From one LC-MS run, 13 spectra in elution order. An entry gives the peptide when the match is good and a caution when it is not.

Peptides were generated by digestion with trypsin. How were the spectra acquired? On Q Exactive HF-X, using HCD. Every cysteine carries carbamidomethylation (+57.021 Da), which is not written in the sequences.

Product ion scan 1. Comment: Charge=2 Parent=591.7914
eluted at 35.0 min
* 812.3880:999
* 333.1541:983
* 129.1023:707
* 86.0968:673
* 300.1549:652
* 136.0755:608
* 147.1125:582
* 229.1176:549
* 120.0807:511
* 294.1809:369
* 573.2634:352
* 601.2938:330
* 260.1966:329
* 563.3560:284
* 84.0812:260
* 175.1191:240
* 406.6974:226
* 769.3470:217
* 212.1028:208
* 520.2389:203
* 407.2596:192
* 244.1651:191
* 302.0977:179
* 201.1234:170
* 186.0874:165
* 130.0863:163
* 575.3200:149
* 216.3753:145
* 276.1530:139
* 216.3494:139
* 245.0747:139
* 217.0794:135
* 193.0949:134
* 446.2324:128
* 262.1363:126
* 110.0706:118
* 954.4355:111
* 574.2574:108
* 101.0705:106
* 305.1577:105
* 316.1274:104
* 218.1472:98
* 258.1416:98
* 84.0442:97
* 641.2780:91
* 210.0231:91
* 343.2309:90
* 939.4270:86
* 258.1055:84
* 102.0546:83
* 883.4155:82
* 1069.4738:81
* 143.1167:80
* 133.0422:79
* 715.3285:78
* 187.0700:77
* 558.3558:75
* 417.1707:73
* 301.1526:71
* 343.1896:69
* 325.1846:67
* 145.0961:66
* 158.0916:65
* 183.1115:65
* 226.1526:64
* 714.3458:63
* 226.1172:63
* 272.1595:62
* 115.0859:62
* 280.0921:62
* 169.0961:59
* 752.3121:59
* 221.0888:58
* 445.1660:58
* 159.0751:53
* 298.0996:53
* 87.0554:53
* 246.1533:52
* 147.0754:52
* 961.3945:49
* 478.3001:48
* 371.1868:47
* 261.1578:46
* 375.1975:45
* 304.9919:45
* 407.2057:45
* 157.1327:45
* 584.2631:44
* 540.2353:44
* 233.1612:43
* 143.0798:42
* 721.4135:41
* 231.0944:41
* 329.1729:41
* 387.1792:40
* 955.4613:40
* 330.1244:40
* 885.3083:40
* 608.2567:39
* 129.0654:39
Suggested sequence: LDAAPNPQ[Deamidated]EAR
Confidence: probable, 95%
Lower-ranked matches: none
Calculated mass: 1181.5677 Da
Mass error: +0.5 ppm
Share of listed intensity explained: 30%
Interpreted peaks: 175.1191 [y1]; 246.1533 [y2]; 375.1975 [y3]; 601.2938 [y5]; 301.1526 [y5^2]; 715.3285 [y6]; 812.3880 [y7]; 406.6974 [y7^2]; 883.4155 [y8]; 1069.4738 [y10]; 229.1176 [b2]; 300.1549 [b3]; 371.1868 [b4]; 158.0916 [y1-NH3]; 584.2631 [y5-NH3]; 201.1234 [a2]; 272.1595 [a3]; 258.1055 [internal-DAA]; 84.0442 [immonium E-H2O]; 86.0968 [immonium L/I]; 87.0554 [immonium N]; 102.0546 [immonium E]

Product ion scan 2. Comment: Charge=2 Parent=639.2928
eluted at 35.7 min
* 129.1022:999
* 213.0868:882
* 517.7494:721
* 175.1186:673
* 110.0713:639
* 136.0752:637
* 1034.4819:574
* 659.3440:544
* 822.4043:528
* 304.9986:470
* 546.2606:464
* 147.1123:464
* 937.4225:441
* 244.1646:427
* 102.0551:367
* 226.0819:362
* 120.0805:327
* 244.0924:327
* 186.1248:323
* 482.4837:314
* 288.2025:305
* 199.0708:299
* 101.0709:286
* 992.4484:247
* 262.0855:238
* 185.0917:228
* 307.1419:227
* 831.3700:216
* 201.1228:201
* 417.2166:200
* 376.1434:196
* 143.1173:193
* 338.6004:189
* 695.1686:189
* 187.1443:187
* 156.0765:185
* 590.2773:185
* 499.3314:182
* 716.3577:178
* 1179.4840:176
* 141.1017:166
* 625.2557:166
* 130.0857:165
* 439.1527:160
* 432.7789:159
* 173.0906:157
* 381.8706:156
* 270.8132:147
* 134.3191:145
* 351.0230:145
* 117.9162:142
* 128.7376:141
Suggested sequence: unknown

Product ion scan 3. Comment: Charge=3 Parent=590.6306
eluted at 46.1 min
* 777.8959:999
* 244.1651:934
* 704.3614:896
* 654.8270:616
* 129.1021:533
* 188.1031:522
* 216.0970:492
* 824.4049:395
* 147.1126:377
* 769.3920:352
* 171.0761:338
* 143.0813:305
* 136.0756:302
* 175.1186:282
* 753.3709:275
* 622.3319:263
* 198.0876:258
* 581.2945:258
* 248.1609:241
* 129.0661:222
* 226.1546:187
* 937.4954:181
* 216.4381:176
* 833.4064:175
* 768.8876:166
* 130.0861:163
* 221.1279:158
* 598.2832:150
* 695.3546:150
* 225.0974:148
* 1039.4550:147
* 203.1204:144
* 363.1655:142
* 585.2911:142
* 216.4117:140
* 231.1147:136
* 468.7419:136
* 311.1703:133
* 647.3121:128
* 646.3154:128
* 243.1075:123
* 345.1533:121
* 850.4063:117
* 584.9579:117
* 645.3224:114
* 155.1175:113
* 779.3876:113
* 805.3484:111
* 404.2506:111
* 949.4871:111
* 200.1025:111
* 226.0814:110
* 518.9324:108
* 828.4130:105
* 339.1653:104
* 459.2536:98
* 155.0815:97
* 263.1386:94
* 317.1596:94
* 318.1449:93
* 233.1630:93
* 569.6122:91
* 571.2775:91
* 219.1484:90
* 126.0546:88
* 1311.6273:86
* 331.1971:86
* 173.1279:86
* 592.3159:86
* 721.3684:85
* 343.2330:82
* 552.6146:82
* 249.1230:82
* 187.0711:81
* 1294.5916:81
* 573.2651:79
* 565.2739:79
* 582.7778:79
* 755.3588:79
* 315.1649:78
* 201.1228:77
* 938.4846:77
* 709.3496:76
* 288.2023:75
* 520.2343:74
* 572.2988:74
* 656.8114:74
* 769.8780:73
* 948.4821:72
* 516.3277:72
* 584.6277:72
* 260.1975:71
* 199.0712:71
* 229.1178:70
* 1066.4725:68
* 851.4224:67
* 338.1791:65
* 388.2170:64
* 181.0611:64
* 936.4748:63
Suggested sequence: NTFVLRPHCGEAGSPK
Confidence: secure, 99%
Lower-ranked matches: none
Calculated mass: 1768.8679 Da
Mass error: +1.2 ppm
Share of listed intensity explained: 55%
Interpreted peaks: 147.1126 [y1]; 244.1651 [y2]; 331.1971 [y3]; 388.2170 [y4]; 459.2536 [y5]; 645.3224 [y7]; 805.3484 [y8]; 1039.4550 [y10]; 520.2343 [y10^2]; 598.2832 [y11^2]; 654.8270 [y12^2]; 704.3614 [y13^2]; 777.8959 [y14^2]; 518.9324 [y14^3]; 828.4130 [y15^2]; 552.6146 [y15^3]; 216.0970 [b2]; 363.1655 [b3]; 1311.6273 [b11]; 129.1021 [y1-H2O]; 130.0861 [y1-NH3]; 226.1546 [y2-H2O]; 221.1279 [y5-H2O^2]; 571.2775 [y6-NH3]; 646.3154 [y12-NH3^2]; 695.3546 [y13-H2O^2]; 768.8876 [y14-H2O^2]; 198.0876 [b2-H2O]; 199.0712 [b2-NH3]; 345.1533 [b3-H2O]; 1294.5916 [b11-NH3]; 647.3121 [b11-H2O^2]; 188.1031 [a2]; 584.6277 [prec-H2O^3]; 584.9579 [prec-NH3^3]; 129.0661 [internal-AG]; 187.0711 [internal-GE]; 231.1147 [internal-TF-H2O]; 249.1230 [internal-TF]; 516.3277 [internal-FVLR]; 585.2911 [prec-NH3^3 isotope]

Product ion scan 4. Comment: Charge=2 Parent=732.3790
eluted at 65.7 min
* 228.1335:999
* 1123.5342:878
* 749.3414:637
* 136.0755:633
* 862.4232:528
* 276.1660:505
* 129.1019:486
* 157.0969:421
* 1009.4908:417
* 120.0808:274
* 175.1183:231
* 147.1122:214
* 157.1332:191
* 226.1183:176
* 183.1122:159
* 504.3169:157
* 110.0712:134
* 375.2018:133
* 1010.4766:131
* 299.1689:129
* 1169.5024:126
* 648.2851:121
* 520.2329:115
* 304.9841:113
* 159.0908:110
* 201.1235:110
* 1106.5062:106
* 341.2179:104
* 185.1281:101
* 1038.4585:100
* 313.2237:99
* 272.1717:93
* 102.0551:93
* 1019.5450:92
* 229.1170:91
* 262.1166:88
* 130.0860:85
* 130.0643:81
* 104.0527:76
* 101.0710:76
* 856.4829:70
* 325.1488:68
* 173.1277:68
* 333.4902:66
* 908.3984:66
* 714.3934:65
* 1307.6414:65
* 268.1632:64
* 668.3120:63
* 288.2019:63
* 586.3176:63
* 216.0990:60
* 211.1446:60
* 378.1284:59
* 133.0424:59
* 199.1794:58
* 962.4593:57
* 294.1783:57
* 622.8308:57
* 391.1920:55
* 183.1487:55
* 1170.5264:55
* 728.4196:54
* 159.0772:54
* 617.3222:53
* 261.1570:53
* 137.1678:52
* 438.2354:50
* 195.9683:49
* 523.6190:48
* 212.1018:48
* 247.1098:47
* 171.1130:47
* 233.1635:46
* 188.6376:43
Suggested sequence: GVAINFITQED[Methyl]SR
Confidence: uncertain, 55%
Lower-ranked matches: GVAINFITQEDSR[Methyl] [outside chance, 15%]
Interpreted peaks, taking the likeliest candidate: 175.1183 [y1]; 391.1920 [y3]; 520.2329 [y4]; 749.3414 [y6]; 862.4232 [y7]; 1009.4908 [y8]; 1123.5342 [y9]; 1307.6414 [y11]; 157.0969 [b2]; 228.1335 [b3]; 341.2179 [b4]; 1106.5062 [y9-NH3]; 438.2354 [b5-NH3]; 129.1019 [a2]; 313.2237 [a4]; 157.1332 [internal-AI-CO]; 171.1130 [internal-VA]; 185.1281 [internal-AI]; 233.1635 [internal-FI-CO]; 261.1570 [internal-FI]; 262.1166 [internal-NF]; 299.1689 [internal-AIN]; 375.2018 [internal-INF]; 101.0710 [immonium Q]; 102.0551 [immonium E]; 120.0808 [immonium F]

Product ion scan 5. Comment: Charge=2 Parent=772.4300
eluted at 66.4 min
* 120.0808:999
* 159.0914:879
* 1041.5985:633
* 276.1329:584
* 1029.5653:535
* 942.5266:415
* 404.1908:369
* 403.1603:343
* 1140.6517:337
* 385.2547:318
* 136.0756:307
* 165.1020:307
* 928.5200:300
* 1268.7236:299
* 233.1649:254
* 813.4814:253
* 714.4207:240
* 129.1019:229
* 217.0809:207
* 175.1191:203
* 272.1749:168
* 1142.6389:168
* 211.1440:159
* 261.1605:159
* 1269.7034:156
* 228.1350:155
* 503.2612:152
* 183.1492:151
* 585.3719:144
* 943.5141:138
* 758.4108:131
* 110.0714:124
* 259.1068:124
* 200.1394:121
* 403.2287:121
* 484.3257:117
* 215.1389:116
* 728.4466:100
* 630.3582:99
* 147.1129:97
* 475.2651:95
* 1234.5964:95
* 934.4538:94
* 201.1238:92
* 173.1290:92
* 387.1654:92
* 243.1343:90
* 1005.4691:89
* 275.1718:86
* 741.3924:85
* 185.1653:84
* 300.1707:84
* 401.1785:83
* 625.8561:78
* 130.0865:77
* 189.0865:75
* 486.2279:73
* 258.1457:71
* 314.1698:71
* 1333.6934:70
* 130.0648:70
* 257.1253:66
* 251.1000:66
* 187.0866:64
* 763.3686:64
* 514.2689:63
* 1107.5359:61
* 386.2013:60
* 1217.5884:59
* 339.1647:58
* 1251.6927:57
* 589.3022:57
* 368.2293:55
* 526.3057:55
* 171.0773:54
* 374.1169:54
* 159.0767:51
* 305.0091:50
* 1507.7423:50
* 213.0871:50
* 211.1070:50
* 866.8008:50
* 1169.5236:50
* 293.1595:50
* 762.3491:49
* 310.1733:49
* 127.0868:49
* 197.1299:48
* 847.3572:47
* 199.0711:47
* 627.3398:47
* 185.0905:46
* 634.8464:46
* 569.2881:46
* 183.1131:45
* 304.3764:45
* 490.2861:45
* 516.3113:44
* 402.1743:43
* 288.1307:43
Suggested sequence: FQQVVEVETLPVR
Confidence: secure, 99%
Lower-ranked matches: none
Calculated mass: 1542.8406 Da
Mass error: +3.1 ppm
Share of listed intensity explained: 36%
Interpreted peaks: 175.1191 [y1]; 484.3257 [y4]; 585.3719 [y5]; 714.4207 [y6]; 813.4814 [y7]; 942.5266 [y8]; 1041.5985 [y9]; 1140.6517 [y10]; 1268.7236 [y11]; 276.1329 [b2]; 404.1908 [b3]; 503.2612 [b4]; 1251.6927 [y11-NH3]; 625.8561 [y11-H2O^2]; 259.1068 [b2-NH3]; 387.1654 [b3-NH3]; 486.2279 [b4-NH3]; 475.2651 [a4]; 120.0808 [immonium F]

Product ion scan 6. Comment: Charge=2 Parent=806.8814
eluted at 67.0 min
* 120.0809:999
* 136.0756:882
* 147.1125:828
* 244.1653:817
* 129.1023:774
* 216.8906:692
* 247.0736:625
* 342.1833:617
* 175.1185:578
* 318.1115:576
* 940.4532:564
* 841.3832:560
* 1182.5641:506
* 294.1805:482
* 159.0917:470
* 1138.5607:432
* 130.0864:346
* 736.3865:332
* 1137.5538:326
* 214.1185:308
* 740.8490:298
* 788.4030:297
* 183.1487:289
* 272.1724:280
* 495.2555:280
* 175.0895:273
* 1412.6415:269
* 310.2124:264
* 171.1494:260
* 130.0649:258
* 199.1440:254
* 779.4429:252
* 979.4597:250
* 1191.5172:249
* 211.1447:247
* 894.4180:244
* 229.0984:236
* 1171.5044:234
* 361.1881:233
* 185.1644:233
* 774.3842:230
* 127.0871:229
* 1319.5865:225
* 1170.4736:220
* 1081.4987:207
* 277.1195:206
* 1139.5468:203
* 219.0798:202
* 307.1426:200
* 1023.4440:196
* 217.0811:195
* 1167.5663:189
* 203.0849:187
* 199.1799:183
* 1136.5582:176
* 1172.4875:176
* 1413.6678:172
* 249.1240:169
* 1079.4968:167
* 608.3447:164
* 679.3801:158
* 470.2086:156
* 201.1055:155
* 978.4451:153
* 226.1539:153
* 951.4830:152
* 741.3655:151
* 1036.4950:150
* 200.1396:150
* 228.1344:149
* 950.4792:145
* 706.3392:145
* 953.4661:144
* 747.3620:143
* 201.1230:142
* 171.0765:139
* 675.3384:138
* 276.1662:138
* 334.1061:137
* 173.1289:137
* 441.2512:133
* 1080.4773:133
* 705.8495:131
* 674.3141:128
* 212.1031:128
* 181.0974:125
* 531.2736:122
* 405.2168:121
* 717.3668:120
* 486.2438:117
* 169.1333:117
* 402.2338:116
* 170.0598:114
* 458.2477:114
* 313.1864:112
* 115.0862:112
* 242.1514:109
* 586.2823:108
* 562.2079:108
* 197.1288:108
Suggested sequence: MPLVM[Oxidation]EFTDESAPK isolated at M+2
Confidence: secure, 99%
Lower-ranked matches: none
Calculated mass: 1609.7368 Da
Share of listed intensity explained: 23%
Interpreted peaks: 147.1125 [y1]; 244.1653 [y2]; 402.2338 [y4]; 531.2736 [y5]; 894.4180 [y8]; 229.0984 [b2]; 342.1833 [b3]; 441.2512 [b4]; 1080.4773 [b9]; 129.1023 [y1-H2O]; 130.0864 [y1-NH3]; 226.1539 [y2-H2O]; 201.1055 [a2]; 310.2124 [internal-PLV]; 120.0809 [immonium F]

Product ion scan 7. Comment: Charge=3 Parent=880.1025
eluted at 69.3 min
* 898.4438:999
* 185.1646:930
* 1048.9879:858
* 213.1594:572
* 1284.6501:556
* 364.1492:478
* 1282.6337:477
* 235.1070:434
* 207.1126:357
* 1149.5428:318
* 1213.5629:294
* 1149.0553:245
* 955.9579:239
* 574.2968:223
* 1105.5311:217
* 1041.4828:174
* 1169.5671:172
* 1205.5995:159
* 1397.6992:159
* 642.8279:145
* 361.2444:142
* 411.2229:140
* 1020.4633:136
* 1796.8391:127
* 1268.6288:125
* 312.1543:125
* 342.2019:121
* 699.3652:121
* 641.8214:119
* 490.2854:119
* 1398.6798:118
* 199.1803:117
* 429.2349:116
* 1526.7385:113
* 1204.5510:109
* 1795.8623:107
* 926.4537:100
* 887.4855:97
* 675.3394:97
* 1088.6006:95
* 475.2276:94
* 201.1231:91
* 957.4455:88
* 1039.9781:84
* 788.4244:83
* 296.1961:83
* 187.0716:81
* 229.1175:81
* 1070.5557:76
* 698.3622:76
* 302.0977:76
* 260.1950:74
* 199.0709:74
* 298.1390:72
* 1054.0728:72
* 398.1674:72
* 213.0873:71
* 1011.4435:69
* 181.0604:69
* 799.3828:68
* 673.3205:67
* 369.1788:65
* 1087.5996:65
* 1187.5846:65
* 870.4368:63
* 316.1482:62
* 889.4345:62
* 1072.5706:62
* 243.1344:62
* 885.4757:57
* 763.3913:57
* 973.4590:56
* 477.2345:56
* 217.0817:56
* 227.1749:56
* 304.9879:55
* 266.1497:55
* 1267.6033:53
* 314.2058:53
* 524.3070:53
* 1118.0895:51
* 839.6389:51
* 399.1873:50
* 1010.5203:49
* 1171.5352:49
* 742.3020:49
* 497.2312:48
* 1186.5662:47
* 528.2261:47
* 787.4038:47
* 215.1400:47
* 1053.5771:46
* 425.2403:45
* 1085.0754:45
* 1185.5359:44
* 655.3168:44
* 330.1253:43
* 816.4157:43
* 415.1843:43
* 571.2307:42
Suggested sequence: no peptide assigned

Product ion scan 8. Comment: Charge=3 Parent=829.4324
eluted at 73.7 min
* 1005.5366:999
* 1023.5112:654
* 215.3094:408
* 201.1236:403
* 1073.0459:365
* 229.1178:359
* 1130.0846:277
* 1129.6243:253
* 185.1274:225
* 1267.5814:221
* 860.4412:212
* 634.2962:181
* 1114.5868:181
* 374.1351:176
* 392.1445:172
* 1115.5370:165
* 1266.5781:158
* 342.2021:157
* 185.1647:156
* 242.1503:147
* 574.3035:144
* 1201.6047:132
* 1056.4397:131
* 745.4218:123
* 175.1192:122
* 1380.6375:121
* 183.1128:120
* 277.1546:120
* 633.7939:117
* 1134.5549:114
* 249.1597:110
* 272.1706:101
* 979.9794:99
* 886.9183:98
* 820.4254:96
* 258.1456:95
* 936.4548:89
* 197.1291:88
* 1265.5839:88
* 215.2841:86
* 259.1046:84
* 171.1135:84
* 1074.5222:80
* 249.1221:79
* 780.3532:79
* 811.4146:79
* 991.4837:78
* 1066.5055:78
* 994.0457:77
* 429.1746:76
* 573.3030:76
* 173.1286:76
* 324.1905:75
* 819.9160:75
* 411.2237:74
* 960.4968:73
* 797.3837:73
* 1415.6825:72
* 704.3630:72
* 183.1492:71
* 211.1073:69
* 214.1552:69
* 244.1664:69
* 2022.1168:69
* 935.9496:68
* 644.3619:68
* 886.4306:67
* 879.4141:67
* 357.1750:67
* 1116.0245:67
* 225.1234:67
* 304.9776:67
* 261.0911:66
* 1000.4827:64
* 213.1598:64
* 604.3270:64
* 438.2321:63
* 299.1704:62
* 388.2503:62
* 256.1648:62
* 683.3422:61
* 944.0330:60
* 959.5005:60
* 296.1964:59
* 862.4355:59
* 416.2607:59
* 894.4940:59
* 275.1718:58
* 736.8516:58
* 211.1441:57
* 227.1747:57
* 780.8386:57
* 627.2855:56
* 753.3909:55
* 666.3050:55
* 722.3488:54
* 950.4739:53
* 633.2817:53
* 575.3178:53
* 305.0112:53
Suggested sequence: EVIVSTEESVRD[Methyl]FEHVEVLQK
Confidence: outside chance, 25%
Lower-ranked matches: EVIVSTE[Methyl]ESVRDFEHVEVLQK [outside chance, 15%]; EVIVSTEE[Methyl]SVRDFEHVEVLQK [outside chance, 15%]; EVIVSTEESVR[Methyl]DFEHVEVLQK [outside chance, 15%]
Interpreted peaks, taking the likeliest candidate: 275.1718 [y2]; 388.2503 [y3]; 244.1664 [y4^2]; 1023.5112 [y17^2]; 1073.0459 [y18^2]; 753.3909 [y19^3]; 229.1178 [b2]; 342.2021 [b3]; 886.4306 [b15^2]; 935.9496 [b16^2]; 1000.4827 [b17^2]; 258.1456 [y2-NH3]; 211.1073 [b2-H2O]; 324.1905 [b3-H2O]; 991.4837 [b17-H2O^2]; 201.1236 [a2]; 936.4548 [b16^2 isotope]

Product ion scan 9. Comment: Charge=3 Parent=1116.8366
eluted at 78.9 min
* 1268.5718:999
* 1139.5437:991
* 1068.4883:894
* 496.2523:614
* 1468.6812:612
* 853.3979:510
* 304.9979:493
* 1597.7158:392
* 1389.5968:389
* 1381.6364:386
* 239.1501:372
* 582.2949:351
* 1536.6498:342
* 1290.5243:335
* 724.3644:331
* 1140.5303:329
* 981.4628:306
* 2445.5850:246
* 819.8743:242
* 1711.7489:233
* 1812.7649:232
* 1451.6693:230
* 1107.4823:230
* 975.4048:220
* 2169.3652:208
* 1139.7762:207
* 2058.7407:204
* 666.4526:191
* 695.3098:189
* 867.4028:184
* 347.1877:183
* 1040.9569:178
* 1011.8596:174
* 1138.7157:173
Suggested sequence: VRPNDGPCFSCVFTNQ[Deamidated]SLEASQEEVSSFR
Confidence: uncertain, 50%
Lower-ranked matches: VRPNDGPCFSCVFTN[Deamidated]QSLEASQEEVSSFR [uncertain, 45%]
Interpreted peaks, taking the likeliest candidate: 496.2523 [y4]; 724.3644 [y6]; 853.3979 [y7]; 981.4628 [y8]; 1068.4883 [y9]; 1139.5437 [y10]; 1268.5718 [y11]; 1381.6364 [y12]; 1468.6812 [y13]; 1597.7158 [y14]; 1711.7489 [y15]; 582.2949 [b5]; 1290.5243 [b11]; 1389.5968 [b12]; 695.3098 [b12^2]; 1536.6498 [b13]; 1040.9569 [b18^2]; 1451.6693 [y13-NH3]; 239.1501 [b2-NH3]; 975.4048 [b17-H2O^2]

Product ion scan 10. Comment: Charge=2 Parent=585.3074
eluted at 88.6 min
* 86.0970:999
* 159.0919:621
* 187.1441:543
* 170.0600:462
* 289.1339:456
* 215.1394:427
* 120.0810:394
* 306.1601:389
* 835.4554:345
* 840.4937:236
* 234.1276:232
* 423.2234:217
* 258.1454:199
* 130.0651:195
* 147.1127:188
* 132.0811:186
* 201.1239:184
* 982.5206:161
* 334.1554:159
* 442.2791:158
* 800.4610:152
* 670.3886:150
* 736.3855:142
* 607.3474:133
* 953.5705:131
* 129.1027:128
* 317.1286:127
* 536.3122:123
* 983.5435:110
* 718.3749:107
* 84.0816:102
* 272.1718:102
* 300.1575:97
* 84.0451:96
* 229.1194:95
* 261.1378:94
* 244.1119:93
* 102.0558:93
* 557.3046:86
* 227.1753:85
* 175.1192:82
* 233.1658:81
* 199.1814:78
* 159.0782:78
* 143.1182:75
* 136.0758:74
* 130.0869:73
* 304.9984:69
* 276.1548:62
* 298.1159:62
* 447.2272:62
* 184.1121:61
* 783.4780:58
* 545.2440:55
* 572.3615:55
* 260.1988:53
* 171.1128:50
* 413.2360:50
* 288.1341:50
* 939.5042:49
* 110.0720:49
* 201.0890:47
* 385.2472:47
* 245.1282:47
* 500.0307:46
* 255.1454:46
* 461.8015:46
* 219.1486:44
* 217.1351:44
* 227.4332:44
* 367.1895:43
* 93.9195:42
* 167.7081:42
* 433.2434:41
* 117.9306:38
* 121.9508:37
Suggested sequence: WFVEALFEK isolated at M+1
Confidence: secure, 99%
Lower-ranked matches: none
Calculated mass: 1167.5964 Da
Share of listed intensity explained: 44%
Interpreted peaks: 147.1127 [y1]; 276.1548 [y2]; 423.2234 [y3]; 536.3122 [y4]; 607.3474 [y5]; 736.3855 [y6]; 835.4554 [y7]; 982.5206 [y8]; 334.1554 [b2]; 129.1027 [y1-H2O]; 130.0869 [y1-NH3]; 258.1454 [y2-H2O]; 718.3749 [y6-H2O]; 306.1601 [a2]; 300.1575 [internal-VEA]; 413.2360 [internal-VEAL]; 84.0451 [immonium E-H2O]; 84.0816 [immonium K-NH3]; 86.0970 [immonium L/I]; 102.0558 [immonium E]; 120.0810 [immonium F]; 159.0919 [immonium W]

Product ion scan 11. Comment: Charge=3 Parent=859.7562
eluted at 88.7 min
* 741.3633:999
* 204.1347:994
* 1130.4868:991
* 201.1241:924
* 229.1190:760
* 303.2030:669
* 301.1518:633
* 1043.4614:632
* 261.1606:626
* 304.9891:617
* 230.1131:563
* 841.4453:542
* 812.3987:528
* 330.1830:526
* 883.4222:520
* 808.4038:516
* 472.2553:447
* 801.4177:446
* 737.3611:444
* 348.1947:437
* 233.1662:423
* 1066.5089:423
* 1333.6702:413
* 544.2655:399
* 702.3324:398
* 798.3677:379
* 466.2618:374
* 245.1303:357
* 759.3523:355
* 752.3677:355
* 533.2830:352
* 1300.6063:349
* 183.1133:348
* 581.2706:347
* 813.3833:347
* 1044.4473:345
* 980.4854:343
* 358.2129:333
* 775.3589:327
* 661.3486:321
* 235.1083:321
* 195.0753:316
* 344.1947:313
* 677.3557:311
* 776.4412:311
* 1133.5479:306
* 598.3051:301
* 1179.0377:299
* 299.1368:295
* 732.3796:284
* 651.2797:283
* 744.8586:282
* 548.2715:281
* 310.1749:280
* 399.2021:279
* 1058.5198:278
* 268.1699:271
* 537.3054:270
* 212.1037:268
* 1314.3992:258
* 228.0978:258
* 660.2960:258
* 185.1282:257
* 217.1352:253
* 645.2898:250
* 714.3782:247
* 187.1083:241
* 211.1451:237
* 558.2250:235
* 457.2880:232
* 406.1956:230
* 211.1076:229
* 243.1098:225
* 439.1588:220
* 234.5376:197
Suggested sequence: LSFVDVATGSLGQGLSCSAGMAYVGK isolated at M+2
Confidence: favoured, 75%
Lower-ranked matches: LSFVDVATGSLGQ[Deamidated]GLSCSAGMAYVGK isolated at M+1 [outside chance, 10%]
Interpreted peaks, taking the likeliest candidate: 204.1347 [y2]; 303.2030 [y3]; 466.2618 [y4]; 537.3054 [y5]; 883.4222 [y9]; 1043.4614 [y10]; 1130.4868 [y11]; 1300.6063 [y13]; 201.1241 [b2]; 348.1947 [b3]; 661.3486 [b6]; 732.3796 [b7]; 187.1083 [y2-NH3]; 183.1133 [b2-H2O]; 330.1830 [b3-H2O]; 714.3782 [b7-H2O]; 212.1037 [internal-ATG-H2O]; 230.1131 [internal-ATG]; 243.1098 [internal-GQG]

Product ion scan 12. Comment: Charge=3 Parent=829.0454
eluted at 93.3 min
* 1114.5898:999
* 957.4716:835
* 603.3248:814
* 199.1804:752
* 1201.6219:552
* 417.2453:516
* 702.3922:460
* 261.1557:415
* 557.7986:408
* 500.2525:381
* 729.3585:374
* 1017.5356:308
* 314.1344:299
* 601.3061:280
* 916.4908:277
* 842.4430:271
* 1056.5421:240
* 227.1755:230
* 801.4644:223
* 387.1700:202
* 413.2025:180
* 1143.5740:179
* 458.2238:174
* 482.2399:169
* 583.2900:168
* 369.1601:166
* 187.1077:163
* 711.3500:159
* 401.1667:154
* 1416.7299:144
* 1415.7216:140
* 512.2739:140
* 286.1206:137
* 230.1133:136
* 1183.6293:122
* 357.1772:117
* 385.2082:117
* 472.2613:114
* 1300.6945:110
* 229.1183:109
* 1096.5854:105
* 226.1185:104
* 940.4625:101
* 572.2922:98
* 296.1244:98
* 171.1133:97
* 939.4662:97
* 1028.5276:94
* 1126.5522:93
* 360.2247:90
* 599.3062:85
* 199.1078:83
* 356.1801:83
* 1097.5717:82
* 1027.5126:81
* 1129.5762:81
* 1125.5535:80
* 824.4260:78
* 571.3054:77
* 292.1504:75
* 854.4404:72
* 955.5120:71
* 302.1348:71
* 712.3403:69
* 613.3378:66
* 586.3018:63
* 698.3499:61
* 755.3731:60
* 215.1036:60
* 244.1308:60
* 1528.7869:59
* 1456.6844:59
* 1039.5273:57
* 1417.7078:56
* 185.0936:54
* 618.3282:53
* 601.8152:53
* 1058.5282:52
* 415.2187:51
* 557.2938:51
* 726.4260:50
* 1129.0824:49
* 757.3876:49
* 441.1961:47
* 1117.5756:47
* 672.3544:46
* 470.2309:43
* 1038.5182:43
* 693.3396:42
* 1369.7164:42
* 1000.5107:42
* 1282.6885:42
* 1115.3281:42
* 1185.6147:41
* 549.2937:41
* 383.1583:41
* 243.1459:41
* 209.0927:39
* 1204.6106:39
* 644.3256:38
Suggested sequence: NAGLSSSSAFVCCSGLATMHANGGK isolated at M+1
Confidence: outside chance, 20%
Lower-ranked matches: N[Deamidated]AGLSSSSAFVCCSGLATMHANGGK [outside chance, 5%]
Interpreted peaks, taking the likeliest candidate: 261.1557 [y3]; 583.2900 [y6]; 292.1504 [y6^2]; 500.2525 [y10^2]; 1056.5421 [y11]; 1143.5740 [y12]; 572.2922 [y12^2]; 187.1077 [y2-NH3]; 243.1459 [y3-H2O]; 244.1308 [y3-NH3]; 1038.5182 [y11-H2O]; 1125.5535 [y12-H2O]; 1126.5522 [y12-NH3]; 1039.5273 [y11-H2O isotope]

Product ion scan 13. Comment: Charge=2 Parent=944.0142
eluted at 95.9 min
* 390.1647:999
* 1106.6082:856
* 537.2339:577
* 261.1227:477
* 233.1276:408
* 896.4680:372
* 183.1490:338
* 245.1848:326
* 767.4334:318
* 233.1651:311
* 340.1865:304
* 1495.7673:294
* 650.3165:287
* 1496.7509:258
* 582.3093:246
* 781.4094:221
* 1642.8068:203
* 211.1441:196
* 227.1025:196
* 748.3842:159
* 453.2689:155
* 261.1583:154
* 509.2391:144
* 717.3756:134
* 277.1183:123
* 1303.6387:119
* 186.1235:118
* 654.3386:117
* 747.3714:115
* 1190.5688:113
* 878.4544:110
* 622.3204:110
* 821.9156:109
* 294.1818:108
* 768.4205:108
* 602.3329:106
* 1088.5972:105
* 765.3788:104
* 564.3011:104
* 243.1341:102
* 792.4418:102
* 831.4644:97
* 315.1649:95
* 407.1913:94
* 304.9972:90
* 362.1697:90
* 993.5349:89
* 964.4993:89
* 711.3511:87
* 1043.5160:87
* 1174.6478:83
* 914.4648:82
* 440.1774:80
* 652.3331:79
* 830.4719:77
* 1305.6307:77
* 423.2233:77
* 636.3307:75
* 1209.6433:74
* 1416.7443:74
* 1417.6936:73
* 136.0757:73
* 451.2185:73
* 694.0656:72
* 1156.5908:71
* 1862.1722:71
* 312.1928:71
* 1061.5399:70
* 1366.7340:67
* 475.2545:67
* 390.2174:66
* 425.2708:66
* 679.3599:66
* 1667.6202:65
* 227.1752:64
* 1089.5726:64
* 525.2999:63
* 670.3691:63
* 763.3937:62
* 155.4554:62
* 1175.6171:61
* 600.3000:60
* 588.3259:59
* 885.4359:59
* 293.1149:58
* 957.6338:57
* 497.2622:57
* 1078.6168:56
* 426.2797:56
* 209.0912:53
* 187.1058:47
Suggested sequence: unknown